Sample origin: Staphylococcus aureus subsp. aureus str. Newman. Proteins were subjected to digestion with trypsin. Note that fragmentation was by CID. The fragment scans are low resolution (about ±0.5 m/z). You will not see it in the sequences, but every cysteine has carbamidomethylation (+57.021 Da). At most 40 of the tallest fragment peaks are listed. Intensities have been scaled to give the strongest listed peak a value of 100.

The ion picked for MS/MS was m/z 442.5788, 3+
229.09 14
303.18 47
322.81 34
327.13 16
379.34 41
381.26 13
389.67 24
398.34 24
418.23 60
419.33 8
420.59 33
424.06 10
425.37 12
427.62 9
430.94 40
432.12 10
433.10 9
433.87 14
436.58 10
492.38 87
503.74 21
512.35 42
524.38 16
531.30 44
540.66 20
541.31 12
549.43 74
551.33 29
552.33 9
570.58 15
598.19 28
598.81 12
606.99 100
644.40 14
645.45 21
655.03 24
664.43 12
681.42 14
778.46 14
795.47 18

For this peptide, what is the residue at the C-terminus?
R (arginine).

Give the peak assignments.
y10++ (606.99); y9++ (549.43); y3 (418.23); y2 (303.18); y4 (531.30); b9++ (512.35); b7++ (398.34); y5 (645.45); b7 (795.47); b6 (681.42); b2 (229.09); y3 13C (419.33)

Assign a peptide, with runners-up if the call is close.
LDKPNLNIDQR
Probability correct: 0.99